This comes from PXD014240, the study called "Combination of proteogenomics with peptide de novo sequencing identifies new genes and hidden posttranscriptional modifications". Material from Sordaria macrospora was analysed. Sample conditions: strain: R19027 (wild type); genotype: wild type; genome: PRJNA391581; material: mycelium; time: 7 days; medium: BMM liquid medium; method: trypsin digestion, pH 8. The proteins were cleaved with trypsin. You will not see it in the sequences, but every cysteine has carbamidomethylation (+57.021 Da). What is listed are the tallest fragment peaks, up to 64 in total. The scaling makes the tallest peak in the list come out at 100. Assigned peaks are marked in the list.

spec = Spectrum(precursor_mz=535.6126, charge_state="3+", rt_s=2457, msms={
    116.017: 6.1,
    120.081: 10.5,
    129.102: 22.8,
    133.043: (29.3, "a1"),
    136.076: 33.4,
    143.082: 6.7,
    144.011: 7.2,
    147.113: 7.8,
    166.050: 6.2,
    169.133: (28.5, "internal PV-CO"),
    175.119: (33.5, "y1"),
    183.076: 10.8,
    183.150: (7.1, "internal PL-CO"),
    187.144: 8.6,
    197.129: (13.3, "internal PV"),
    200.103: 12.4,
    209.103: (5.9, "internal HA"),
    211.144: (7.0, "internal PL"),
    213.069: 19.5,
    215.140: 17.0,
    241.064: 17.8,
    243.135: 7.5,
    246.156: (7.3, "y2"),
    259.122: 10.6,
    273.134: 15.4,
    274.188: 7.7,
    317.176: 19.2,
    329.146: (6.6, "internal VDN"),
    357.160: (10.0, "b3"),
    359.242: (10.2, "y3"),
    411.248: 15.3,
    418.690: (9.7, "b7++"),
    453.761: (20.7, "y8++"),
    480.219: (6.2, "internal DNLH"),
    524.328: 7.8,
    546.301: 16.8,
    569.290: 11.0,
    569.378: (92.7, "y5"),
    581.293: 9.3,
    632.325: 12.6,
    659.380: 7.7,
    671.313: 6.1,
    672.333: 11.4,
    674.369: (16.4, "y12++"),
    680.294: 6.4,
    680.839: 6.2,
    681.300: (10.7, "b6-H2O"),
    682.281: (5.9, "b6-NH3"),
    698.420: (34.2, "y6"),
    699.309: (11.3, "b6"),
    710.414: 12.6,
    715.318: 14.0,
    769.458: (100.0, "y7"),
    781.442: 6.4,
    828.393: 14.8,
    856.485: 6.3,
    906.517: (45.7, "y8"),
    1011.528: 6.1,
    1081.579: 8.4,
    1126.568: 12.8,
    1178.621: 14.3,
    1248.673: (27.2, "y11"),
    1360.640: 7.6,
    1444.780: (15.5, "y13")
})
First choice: CPVDNLHAEPLIAR
Chance of being right: 99%
Calculated mass: 1603.8141 Da; Mass error: +1.2 ppm; Explained intensity: 55%; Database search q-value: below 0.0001; Organism: Sordaria macrospora; Order taken from the database: D4-L6, P10-L11